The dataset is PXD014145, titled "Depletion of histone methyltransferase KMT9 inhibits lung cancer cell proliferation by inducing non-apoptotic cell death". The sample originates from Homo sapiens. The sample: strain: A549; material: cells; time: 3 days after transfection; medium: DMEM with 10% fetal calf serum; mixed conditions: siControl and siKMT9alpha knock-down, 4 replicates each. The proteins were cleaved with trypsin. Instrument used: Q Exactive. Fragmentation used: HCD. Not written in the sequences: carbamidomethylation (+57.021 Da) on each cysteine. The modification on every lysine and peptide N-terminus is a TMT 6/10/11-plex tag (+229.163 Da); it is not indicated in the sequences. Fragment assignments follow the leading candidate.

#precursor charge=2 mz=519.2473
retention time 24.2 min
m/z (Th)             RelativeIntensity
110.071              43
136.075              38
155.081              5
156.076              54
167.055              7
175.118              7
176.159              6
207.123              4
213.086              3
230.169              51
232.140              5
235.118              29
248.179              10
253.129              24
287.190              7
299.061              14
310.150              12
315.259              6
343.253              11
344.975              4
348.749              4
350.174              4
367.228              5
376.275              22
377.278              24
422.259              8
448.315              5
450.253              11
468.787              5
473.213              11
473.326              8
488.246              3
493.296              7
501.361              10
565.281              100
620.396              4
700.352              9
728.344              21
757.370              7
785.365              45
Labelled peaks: y1 at 156.076; y2 at 253.129; y3 at 310.150; y4 at 473.213; b1 at 287.190; b2 at 450.253; b3 at 565.281; b4 at 728.344; b5 at 785.365; y2-H2O at 235.118; a2 at 422.259; a4 at 700.352; a5 at 757.370; internal-GP at 155.081; immonium H at 110.071; immonium Y at 136.075; whole tag at 230.169
ID: GYDYGPH
Reliability: 99%
Modifications: only the fixed ones | Chemical formula: C45[13C]4H65N10[15N]O14 | Calculated monoisotopic mass: 1036.4817 Da | Mass error: -1.6 ppm | Explained intensity: 73% | Bonds covered: 6 of 6 | Organism: Homo sapiens | Specificity: one end was not made by the enzyme